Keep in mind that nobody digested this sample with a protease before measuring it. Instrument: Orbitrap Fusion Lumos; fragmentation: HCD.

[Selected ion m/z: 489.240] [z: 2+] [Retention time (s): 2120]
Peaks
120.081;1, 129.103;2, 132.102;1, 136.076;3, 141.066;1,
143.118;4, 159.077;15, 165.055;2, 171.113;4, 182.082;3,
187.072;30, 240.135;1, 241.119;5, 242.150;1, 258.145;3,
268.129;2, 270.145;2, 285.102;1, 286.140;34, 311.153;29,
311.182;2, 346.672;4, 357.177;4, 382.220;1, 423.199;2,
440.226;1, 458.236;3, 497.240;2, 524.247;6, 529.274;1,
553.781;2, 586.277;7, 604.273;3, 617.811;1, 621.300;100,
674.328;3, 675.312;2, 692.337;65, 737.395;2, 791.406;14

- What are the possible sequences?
  DAVAPGREY
Estimated probability: 99%
Lower-ranked matches: none in contention

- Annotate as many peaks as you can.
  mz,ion
182.082,y1
524.247,y4
621.300,y5
311.153,y5++
692.337,y6
346.672,y6++
791.406,y7
187.072,b2
286.140,b3
357.177,b4
604.273,y5-NH3
674.328,y6-H2O
675.312,y6-NH3
268.129,b3-H2O
159.077,a2
258.145,a3
143.118,int AV-CO
171.113,int AV
242.150,int AVA
311.182,int PGR
382.220,int APGR
440.226,int PGRE
136.076,imm. Y

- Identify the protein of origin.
  Coagulation factor V (F5, P12259), residues 140 to 148.

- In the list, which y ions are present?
  y1, y4, y5, y6 and y7.

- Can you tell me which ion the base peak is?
  For m/z 621.300, the assignment is y5: the last 5 residues (PGREY), charge 1+.

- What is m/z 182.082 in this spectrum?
  Ion: y1. m/z: 182.082. Corresponds to the last residue (Y), charge 1+.